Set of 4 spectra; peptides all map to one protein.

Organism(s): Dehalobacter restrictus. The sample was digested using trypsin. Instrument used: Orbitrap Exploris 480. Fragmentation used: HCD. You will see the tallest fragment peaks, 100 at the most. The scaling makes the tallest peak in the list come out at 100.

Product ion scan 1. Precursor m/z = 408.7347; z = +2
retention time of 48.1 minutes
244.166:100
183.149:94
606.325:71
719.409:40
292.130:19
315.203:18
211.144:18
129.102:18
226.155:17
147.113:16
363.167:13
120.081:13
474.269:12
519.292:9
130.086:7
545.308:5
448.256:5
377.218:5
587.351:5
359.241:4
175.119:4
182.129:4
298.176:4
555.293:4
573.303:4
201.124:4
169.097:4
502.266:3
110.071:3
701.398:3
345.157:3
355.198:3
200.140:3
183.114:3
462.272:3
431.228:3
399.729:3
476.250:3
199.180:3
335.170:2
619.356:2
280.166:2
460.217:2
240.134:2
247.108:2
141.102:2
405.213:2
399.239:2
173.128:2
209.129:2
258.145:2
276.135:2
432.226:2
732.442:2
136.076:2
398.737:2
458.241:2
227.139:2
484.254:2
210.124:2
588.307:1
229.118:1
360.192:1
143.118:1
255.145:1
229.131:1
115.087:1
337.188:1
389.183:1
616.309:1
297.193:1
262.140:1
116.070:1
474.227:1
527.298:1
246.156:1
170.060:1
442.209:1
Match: PLSGFAPK
Probability correct: 99%
Interpreted peaks: 147.11 -> y1; 244.17 -> y2; 315.20 -> y3; 462.27 -> y4; 519.29 -> y5; 606.33 -> y6; 719.41 -> y7; 211.14 -> b2; 298.18 -> b3; 355.20 -> b4; 502.27 -> b5; 573.30 -> b6; 129.10 -> y1-18; 130.09 -> y1-17; 226.16 -> y2-18; 227.14 -> y2-17; 297.19 -> y3-18; 701.40 -> y7-18; 280.17 -> b3-18; 337.19 -> b4-18; 484.25 -> b5-18; 555.29 -> b6-18; 183.15 -> a2; 474.27 -> a5; 545.31 -> a6; 399.73 -> p-18^2+; 141.10 -> internal AP-28; 169.10 -> internal AP; 173.13 -> internal LS-28; 183.11 -> internal LS-18; 201.12 -> internal LS; 240.13 -> internal LSG-18; 258.15 -> internal LSG; 276.14 -> internal GFA; 292.13 -> internal SGF; 363.17 -> internal SGFA; 405.21 -> internal LSGF; 120.08 -> immonium F

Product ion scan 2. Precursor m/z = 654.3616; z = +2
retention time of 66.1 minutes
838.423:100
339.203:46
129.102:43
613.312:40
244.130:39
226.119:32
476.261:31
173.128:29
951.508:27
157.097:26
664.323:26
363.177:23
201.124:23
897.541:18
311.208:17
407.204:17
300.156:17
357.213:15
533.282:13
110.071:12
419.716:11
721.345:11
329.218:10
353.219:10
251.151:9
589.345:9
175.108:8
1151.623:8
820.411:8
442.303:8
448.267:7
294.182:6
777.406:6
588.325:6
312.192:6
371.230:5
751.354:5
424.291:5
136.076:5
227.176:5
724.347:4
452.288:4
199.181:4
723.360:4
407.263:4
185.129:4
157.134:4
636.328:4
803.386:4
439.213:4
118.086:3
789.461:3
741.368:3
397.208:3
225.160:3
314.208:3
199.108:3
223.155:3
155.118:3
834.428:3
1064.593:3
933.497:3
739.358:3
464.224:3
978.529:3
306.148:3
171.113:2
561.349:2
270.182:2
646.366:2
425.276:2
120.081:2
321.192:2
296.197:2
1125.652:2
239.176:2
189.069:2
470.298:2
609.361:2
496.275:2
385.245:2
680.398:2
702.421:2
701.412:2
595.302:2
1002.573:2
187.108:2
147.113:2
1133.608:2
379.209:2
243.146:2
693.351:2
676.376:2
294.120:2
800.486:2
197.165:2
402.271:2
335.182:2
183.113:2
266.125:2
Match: GVSILPQHLGMGV
Probability correct: 99%
Interpreted peaks: 118.09 -> y1; 175.11 -> y2; 306.15 -> y3; 613.31 -> y6; 741.37 -> y7; 838.42 -> y8; 419.72 -> y8^2+; 951.51 -> y9; 1064.59 -> y10; 1151.62 -> y11; 157.10 -> b2; 244.13 -> b3; 357.21 -> b4; 470.30 -> b5; 1002.57 -> b10; 1133.61 -> b11; 724.35 -> y7-17; 226.12 -> b3-18; 339.20 -> b4-18; 452.29 -> b5-18; 129.10 -> a2; 329.22 -> a4; 442.30 -> a5; 171.11 -> internal LG; 173.13 -> internal SI-28; 183.11 -> internal SI-18; 187.11 -> internal VS; 189.07 -> internal GM; 199.18 -> internal IL-28; 201.12 -> internal SI; 223.16 -> internal HL-28; 227.18 -> internal IL; 251.15 -> internal HL; 266.13 -> internal QH; 296.20 -> internal SIL-18; 314.21 -> internal SIL; 363.18 -> internal PQH; 379.21 -> internal QHL; 439.21 -> internal HLGM; 476.26 -> internal LPQH; 533.28 -> internal PQHLG; 664.32 -> internal PQHLGM; 110.07 -> immonium H

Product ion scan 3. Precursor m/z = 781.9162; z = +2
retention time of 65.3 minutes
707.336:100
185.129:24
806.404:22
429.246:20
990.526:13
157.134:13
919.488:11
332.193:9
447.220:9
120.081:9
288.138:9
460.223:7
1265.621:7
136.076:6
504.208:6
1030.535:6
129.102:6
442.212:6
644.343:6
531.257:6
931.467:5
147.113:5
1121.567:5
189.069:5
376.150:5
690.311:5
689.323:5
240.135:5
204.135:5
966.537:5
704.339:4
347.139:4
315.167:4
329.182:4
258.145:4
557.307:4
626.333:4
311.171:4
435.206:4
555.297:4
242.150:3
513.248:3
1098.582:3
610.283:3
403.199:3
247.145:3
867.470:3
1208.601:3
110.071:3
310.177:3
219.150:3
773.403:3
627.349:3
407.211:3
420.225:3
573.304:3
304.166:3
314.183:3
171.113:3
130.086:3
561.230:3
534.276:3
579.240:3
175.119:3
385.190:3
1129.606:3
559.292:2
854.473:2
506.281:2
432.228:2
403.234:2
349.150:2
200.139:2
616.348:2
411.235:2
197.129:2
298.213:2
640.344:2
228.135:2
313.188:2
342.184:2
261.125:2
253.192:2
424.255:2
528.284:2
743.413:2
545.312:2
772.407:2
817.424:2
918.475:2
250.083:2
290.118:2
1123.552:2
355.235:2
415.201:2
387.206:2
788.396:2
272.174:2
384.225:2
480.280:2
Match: IALGSMALVPYDQGK
Probability correct: 99%
Interpreted peaks: 147.11 -> y1; 204.14 -> y2; 332.19 -> y3; 447.22 -> y4; 610.28 -> y5; 707.34 -> y6; 806.40 -> y7; 919.49 -> y8; 990.53 -> y9; 1121.57 -> y10; 1208.60 -> y11; 1265.62 -> y12; 185.13 -> b2; 298.21 -> b3; 355.24 -> b4; 573.30 -> b6; 644.34 -> b7; 129.10 -> y1-18; 130.09 -> y1-17; 314.18 -> y3-18; 315.17 -> y3-17; 689.32 -> y6-18; 690.31 -> y6-17; 788.40 -> y7-18; 424.26 -> b5-18; 555.30 -> b6-18; 626.33 -> b7-18; 157.13 -> a2; 545.31 -> a6; 616.35 -> a7; 773.40 -> p-17^2+; 171.11 -> internal LG; 197.13 -> internal VP; 240.14 -> internal LGS-18; 242.15 -> internal ALG; 258.15 -> internal LGS; 261.13 -> internal PY; 290.12 -> internal SMA; 329.18 -> internal ALGS; 347.14 -> internal GSMA; 376.15 -> internal PYD; 403.20 -> internal SMAL; 504.21 -> internal PYDQ; 561.23 -> internal PYDQG; 136.08 -> immonium Y

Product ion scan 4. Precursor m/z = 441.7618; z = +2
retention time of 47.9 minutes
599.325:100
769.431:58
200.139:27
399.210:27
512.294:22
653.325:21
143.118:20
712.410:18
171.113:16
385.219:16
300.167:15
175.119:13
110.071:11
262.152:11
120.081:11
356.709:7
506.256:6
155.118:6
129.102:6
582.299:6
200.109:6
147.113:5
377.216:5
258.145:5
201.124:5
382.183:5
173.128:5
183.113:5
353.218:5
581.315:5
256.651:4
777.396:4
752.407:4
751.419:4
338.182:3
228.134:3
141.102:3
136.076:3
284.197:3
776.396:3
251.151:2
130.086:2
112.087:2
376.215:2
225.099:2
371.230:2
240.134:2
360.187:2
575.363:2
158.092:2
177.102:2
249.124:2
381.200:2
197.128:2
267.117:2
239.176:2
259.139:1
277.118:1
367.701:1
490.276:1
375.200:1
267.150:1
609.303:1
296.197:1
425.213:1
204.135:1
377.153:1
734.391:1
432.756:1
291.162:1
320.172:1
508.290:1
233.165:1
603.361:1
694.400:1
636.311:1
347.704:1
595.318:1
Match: LGISLHSR
Probability correct: 99%
Interpreted peaks: 175.12 -> y1; 262.15 -> y2; 399.21 -> y3; 512.29 -> y4; 256.65 -> y4^2+; 599.33 -> y5; 300.17 -> y5^2+; 712.41 -> y6; 356.71 -> y6^2+; 769.43 -> y7; 385.22 -> y7^2+; 171.11 -> b2; 284.20 -> b3; 371.23 -> b4; 158.09 -> y1-17; 381.20 -> y3-18; 382.18 -> y3-17; 581.32 -> y5-18; 582.30 -> y5-17; 291.16 -> y5-18^2+; 694.40 -> y6-18; 347.70 -> y6-18^2+; 751.42 -> y7-18; 752.41 -> y7-17; 376.22 -> y7-18^2+; 353.22 -> b4-18; 603.36 -> b6-18; 143.12 -> a2; 432.76 -> p-18^2+; 173.13 -> internal IS-28; 183.11 -> internal IS-18; 201.12 -> internal IS; 225.10 -> internal HS; 240.13 -> internal GIS-18; 251.15 -> internal LH; 258.15 -> internal GIS; 320.17 -> internal SLH-18; 338.18 -> internal SLH; 425.21 -> internal SLHS; 110.07 -> immonium H; 112.09 -> immonium R-17

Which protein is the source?
UbiD family decarboxylase (GQ588_10250, A0A857DJ56).

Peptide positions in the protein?
LGISLHSR (163-170), IALGSMALVPYDQGK (199-213), GVSILPQHLGMGV (395-407), PLSGFAPK (429-436).

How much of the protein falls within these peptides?
They cover 44 of 455 residues (10%).